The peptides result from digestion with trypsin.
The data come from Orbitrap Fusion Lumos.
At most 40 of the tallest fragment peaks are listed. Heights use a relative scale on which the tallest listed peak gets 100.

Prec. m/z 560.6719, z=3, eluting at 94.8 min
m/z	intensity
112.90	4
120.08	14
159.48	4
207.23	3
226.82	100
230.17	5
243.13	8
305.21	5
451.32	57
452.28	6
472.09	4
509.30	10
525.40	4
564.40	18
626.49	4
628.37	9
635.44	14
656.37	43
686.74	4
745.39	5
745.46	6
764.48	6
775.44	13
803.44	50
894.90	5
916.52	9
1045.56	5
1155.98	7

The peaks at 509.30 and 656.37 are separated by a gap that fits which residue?
The residue mass of phenylalanine (F) is 147.07, which matches the gap of 147.07.

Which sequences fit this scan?
1) (tmtpro)-FGFFLEALK(tmtpro), probability 99%

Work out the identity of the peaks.
451.32 = y1, 564.40 = y2, 635.44 = y3, 764.48 = y4, 452.28 = b1, 509.30 = b2, 656.37 = b3, 803.44 = b4, 916.52 = b5, 1045.56 = b6, 628.37 = a3, 775.44 = a4, 243.13 = internal LE, 120.08 = imm F, 305.21 = whole tag

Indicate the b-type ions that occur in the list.
b1, b2, b3, b4, b5 and b6.

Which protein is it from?
Aspartate--tRNA(Asp/Asn) ligase (aspS, Q6MI59), residues 559 to 567.

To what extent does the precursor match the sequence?
Theory gives m/z 560.6721; the error is then -0.3 ppm.

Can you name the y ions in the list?
y1, y2, y3 and y4.